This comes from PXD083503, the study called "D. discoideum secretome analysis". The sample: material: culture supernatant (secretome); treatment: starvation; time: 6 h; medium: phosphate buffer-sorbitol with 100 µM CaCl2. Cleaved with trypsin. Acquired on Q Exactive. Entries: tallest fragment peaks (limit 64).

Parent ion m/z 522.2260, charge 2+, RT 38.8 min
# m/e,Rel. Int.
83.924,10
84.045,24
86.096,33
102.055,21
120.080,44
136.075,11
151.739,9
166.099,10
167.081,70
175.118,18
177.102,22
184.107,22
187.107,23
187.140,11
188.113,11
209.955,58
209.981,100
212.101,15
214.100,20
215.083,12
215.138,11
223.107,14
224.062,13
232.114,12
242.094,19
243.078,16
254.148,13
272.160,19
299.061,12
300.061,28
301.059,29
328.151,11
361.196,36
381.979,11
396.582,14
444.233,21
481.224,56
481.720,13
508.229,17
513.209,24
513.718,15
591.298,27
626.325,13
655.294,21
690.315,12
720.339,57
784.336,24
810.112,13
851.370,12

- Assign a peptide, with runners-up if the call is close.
  QMEFM(ox)WR
Estimated probability: 99%

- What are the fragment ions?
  [(720.339, "y5-CH4SO"), (120.080, "imm F"), (361.196, "y2"), (591.298, "y4-CH4SO"), (784.336, "y5"), (513.209, "precursor-H2O++"), (84.045, "imm E-H2O"), (102.055, "imm E"), (655.294, "y4"), (444.233, "y3-CH4SO"), (242.094, "b2-H2O"), (175.118, "y1"), (508.229, "y3"), (243.078, "b2-NH3"), (328.151, "y4++")]

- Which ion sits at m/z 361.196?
  m/z 361.196: y2, the last 2 residues (WR), charge 1+.

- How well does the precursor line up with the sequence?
  Compared with the calculated m/z (522.2255), the error amounts to +0.9 ppm.

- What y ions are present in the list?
  y1, y2, y3, y4 and y5.

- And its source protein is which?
  Lysosomal alpha-mannosidase (manA, P34098), residues 211 to 217.